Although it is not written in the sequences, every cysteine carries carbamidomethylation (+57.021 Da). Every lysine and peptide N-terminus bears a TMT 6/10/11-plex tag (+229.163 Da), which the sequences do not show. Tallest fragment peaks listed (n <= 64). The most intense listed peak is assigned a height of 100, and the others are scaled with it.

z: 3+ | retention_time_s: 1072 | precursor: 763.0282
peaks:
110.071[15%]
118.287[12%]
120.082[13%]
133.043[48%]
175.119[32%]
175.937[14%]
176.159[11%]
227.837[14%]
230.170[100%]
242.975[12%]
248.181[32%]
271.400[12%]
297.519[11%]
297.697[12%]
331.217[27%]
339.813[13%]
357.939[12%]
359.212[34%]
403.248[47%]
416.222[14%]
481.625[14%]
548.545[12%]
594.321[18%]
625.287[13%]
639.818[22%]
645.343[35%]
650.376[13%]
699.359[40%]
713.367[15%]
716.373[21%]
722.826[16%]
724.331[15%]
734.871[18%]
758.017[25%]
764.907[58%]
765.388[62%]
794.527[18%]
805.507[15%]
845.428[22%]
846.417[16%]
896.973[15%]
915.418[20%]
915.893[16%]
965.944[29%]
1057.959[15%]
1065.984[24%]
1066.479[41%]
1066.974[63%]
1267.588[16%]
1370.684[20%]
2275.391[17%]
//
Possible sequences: {"ETGQAECACMDLCKR": 0.90}
Modifications: only the fixed ones; Molecular formula: C85[13C]8H157N25[15N]2O31S4; Error: -0.1 ppm; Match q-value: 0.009; Source protein: Follistatin-related protein 5 (FSTL5, Q8N475); Organism: Homo sapiens; Order not shown by the fragments: T2-Q4, C7-D11, L12-K14
Ions assigned: imm(C(cam)) at 133.043; y1 at 175.119; intact tag at 230.170; a1 at 331.217; b1 at 359.212; y4++ at 403.248; b4 at 645.343; b5-NH3 at 699.359; b5 at 716.373; y4 at 805.507; b6 at 845.428

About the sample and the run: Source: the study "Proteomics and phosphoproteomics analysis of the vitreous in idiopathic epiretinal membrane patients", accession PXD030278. This sample is of Homo sapiens origin. Proteins were digested with trypsin. Peptides were fragmented with HCD and the spectra were recorded on Orbitrap Exploris 480.